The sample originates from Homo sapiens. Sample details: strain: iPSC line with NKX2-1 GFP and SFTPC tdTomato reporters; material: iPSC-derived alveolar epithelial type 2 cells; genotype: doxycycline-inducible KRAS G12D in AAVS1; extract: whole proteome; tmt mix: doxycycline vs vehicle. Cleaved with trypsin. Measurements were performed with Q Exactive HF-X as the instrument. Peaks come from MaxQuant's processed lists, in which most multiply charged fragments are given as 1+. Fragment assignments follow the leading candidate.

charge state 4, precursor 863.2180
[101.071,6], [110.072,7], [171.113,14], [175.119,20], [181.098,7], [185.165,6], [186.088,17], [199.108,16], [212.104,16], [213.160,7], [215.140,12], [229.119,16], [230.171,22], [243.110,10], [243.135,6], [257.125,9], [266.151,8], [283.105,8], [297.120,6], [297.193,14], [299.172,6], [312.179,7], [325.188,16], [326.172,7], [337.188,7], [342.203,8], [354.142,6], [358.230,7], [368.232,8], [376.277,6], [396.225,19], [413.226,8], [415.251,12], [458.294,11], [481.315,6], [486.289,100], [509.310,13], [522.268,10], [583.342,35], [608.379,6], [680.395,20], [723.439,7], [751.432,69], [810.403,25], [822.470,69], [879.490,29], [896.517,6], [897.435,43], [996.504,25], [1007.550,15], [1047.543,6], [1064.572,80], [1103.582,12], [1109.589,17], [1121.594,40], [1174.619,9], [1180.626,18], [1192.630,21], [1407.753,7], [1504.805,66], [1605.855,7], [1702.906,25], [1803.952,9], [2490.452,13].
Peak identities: 175.119 y1 +R, 312.179 y2 +H, 413.226 y3 +T, 810.403 y6 +PYH, 897.435 y7 +S, 996.504 y8 +V, 1109.589 y9 +L, 1180.626 y10 +A, 1407.753 y13 +GGL, 1504.805 y14 +P, 1605.855 y15 +T, 1702.906 y16 +P, 1803.952 y17 +T, 358.230 b1 +[TMT6plex]-Q, 415.251 b2 +G, 486.289 b3 +A, 583.342 b4 +P, 680.395 b5 +P, 751.432 b6 +A, 822.470 b7 +A, 879.490 b8 +G, 1007.550 b9 +Q, 1064.572 b10 +G, 1121.594 b11 +G, 1192.630 b12 +A, 1047.543 b10-NH3, 1103.582 b11-H2O, 1174.619 b12-H2O, 458.294 a3, 723.439 a6, 171.113 int GL, 181.098 int TP-H2O, 185.165 int LV-CO, 186.088 int GQ, 199.108 int TP, 212.104 int PGG, 213.160 int LV, 215.140 int LT, 229.119 int VE, 243.110 int GQG, 243.135 int EL, 257.125 int AGQ, 266.151 int APP, 299.172 int GGAL, 325.188 int PGGL, 337.188 int APPA, 342.203 int LVE, 396.225 int PGGLA, 509.310 int PGGLAL, 522.268 int PPAAGQ, 101.071 immonium Q, 110.072 immonium H, 230.171 tag ion
Interpretation: [TMT6plex]-QGAPPAAGQGGALVELTPTPGGLALVSPYHTHR
Match confidence: firm
Chemical formula: C151[13C]4H246N43[15N]O45
Theoretical neutral mass: 3448.8418 Da
Mass error: +0.3 ppm
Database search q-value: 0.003
Protein: Uncharacterized protein C1orf50 (C1orf50, Q9BV19)
Protein positions: 17-49
Precursor neutral mass: 3448.843 Da